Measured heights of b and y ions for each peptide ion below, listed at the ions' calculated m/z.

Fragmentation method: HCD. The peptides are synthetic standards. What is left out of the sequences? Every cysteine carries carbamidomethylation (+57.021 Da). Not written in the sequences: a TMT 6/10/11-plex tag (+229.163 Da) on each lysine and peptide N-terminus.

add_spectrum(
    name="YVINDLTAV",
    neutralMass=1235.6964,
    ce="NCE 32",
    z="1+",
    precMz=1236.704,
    mass=[393.2336,492.3019,605.3860,719.4290,834.4559,947.5400,1048.5876,1119.6248],
    rel_int=[4800,6499,3701,1801,10000,2900,2600,1600],
    assignment=["b1","b2","b3","b4","b5","b6","b7","b8"]
)

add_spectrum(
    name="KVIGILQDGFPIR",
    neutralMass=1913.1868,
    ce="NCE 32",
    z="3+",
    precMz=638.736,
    mass=[175.1190,294.2177,343.7519,385.2558,400.2939,428.8047,473.2613,485.3467,532.3242,541.8887,587.4281,589.3456,605.9180,663.4315,686.4965,691.9422,704.3726,765.4764,799.5806,814.0028,832.4312,856.6021,870.5449,945.5153,969.6861,1058.5994,1082.7701,1115.6207,1228.7048,1327.7732],
    rel_int=[1801,900,2300,800,3601,2200,100,3701,100,3101,300,6802,1700,10000,200,2600,1200,2500,200,100,1500,300,400,1100,400,200,200,1300,500,200],
    assignment=["y1","b1 2+","b2 2+","y3","b3 2+","b4 2+","y8 2+","b5 2+","y4","b6 2+","b1","y5","b7 2+","b8 2+","b2","b9 2+","y6","b10 2+","b3","b11 2+","y7","b4","b12 2+","y8","b5","y9","b6","y10","y11","y12"]
)

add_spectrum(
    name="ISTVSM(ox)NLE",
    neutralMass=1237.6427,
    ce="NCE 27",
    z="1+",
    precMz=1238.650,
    mass=[343.2543,430.2863,522.2228,531.3340,609.2549,630.4024,708.3232,717.4344,809.3710,864.4698,896.4030,978.5128,1091.5968],
    rel_int=[2200,1700,200,3301,500,10000,200,4900,200,2400,1000,4700,8999],
    assignment=["b1","b2","y4","b3","y5","b4","y6","b5","y7","b6","y8","b7","b8"]
)